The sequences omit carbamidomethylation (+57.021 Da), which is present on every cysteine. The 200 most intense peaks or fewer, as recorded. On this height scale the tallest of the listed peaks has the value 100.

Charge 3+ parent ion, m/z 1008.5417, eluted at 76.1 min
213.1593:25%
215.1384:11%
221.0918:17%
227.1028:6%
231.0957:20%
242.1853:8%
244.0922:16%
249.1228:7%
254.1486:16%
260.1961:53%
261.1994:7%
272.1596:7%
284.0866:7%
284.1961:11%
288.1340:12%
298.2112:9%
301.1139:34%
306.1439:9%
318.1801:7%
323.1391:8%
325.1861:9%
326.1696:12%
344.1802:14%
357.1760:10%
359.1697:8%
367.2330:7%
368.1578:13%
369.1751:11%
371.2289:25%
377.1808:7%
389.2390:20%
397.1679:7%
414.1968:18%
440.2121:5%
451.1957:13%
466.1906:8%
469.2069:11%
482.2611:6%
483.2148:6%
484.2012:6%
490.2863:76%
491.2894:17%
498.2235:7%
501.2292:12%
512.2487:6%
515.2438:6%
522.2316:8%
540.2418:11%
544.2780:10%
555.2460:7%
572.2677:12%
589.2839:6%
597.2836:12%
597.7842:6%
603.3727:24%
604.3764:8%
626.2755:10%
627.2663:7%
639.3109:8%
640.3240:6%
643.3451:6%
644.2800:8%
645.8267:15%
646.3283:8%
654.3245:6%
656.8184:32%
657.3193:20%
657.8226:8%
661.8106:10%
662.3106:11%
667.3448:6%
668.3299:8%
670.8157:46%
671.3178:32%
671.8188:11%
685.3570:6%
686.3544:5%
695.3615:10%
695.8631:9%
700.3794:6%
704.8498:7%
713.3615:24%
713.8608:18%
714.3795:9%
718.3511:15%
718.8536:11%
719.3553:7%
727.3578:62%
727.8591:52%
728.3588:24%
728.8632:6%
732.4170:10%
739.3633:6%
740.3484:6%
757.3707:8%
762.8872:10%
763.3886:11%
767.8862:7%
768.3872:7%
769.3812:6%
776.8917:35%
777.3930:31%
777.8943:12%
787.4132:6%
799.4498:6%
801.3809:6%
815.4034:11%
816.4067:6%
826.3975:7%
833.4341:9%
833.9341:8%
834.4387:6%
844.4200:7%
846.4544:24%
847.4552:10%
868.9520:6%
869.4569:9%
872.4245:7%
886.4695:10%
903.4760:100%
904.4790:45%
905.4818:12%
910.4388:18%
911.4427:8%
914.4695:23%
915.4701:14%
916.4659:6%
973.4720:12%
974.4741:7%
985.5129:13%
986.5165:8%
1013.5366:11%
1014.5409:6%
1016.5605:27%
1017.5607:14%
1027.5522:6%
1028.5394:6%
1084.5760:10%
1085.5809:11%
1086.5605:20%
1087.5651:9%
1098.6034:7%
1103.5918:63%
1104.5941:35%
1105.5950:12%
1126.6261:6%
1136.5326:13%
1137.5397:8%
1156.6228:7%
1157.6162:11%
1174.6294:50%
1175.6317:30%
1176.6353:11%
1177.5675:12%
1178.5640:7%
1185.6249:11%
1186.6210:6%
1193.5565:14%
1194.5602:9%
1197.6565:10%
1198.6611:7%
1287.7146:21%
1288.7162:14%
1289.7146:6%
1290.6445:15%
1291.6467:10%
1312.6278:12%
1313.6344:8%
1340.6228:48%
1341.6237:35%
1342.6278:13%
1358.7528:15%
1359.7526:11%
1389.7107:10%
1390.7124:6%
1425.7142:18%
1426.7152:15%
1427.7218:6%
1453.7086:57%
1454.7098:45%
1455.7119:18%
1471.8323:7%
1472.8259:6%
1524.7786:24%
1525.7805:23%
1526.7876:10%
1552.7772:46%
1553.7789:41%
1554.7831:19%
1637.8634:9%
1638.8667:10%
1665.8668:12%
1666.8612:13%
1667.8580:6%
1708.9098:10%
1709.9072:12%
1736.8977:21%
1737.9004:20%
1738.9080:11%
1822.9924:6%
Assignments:
- y8, 903.4760
- y4, 490.2863
- y10, 1103.5918
- b13^2+, 727.3578
- b13, 1453.7086
- y2, 260.1961
- b13^2+ M+1, 727.8591
- y11, 1174.6294
- b12, 1340.6228
- b12^2+, 670.8157
- b14, 1552.7772
- y8 M+1, 904.4790
- b13 M+1, 1454.7098
- b14 M+1, 1553.7789
- b12 M+1, 1341.6237
- b14^2+, 776.8917
- y10 M+1, 1104.5941
- internal-GNE, 301.1139
- b12^2+ M+1, 671.3178
- b14^2+ M+1, 777.3930
- y11 M+1, 1175.6317
- y9, 1016.5605
- internal-LV, 213.1593
- y3-H2O, 371.2289
- a14, 1524.7786
- y5, 603.3727
- b13^2+ M+2, 728.3588
- y7, 846.4544
- a14 M+1, 1525.7805
- b16, 1736.8977
- y12, 1287.7146
- b16 M+1, 1737.9004
- y10-NH3, 1086.5605
- y3, 389.2390
- internal-TE, 231.0957
- b14 M+2, 1554.7831
- internal-LGNE, 414.1968
- a13, 1425.7142
- b8, 910.4388
- b13 M+2, 1455.7119
- y4 M+1, 491.2894
- b2, 221.0918
- internal-TAV-H2O, 254.1486
- internal-NE, 244.0922
- b13-H2O^2+, 718.3511
- y13, 1358.7528
- a13 M+1, 1426.7152
- internal-EIT, 344.1802
- y12 M+1, 1288.7162
- b11, 1193.5565
- y9 M+1, 1017.5607
- b3, 368.1578
- b10, 1136.5326
- b4-H2O, 451.1957
- b12 M+2, 1342.6278
- b15 M+1, 1666.8612
- y8 M+2, 905.4818
- b14^2+ M+2, 777.8943
- b11^2+, 597.2836
- a16 M+1, 1709.9072
- y10 M+2, 1105.5950
- a12, 1312.6278
- b15, 1665.8668
- internal-EIT-H2O, 326.1696
- internal-GFT-H2O, 288.1340
- b12^2+ M+2, 671.8188
- internal-VLA, 284.1961
- b5, 540.2418
- b16 M+2, 1738.9080
- y10-H2O, 1085.5809
- b13-H2O^2+ M+1, 718.8536
- y13 M+1, 1359.7526
- b12-H2O^2+ M+1, 662.3106
- internal-IT, 215.1384
- b4, 469.2069
- y11 M+2, 1176.6353
- y7 M+1, 847.4552
- b12-H2O^2+, 661.8106
- y6, 732.4170
- a16, 1708.9098
- internal-NEI, 357.1760
- a15 M+1, 1638.8667
- internal-PEGFL, 544.2780
- a14 M+2, 1526.7876
- a15, 1637.8634
- y10-NH3 M+1, 1087.5651
- b11 M+1, 1194.5602
- b16^2+ M+1, 869.4569
- internal-LAI, 298.2112
- b15^2+, 833.4341
- internal-GFT, 306.1439
- b5-H2O, 522.2316
- b6, 639.3109
- b8 M+1, 911.4427
- b10 M+1, 1137.5397
- y2-H2O, 242.1853
- b15^2+ M+1, 833.9341
- y5 M+1, 604.3764
- a12 M+1, 1313.6344
- b14-H2O^2+ M+1, 768.3872
- b13-H2O^2+ M+2, 719.3553
- y11-H2O, 1156.6228
- internal-GFTA, 377.1808
- internal-GFL, 318.1801
- internal-TAV, 272.1596
- y14, 1471.8323
- y2 M+1, 261.1994
- b14-H2O^2+, 767.8862
- internal-FT, 249.1228
- a13 M+2, 1427.7218
- b16^2+, 868.9520
- a5, 512.2487
- y14 M+1, 1472.8259
- b13^2+ M+3, 728.8632
- internal-PE, 227.1028
- internal-PEGFLV, 643.3451
- b15^2+ M+2, 834.4387
- y12 M+2, 1289.7146
- y21-H2O^2+, 1126.6261
- b11^2+ M+1, 597.7842
- b15 M+2, 1667.8580
Peptide: YGFTAVDRPEGFLVLAIASLGNEITELK
Est. probability: 0.99
PTMs: none
Chemical formula: C139H219N33O42
Calculated mass: 3022.6015 Da
Precursor error: +0.6 ppm
Matched intensity: 76%
Neutral mass: 3022.603 Da
Order taken from the database: Y1-G2, D7-R8, P9-E10, L27-K28

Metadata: Proteolysis: trypsin. Acquired with HCD fragmentation.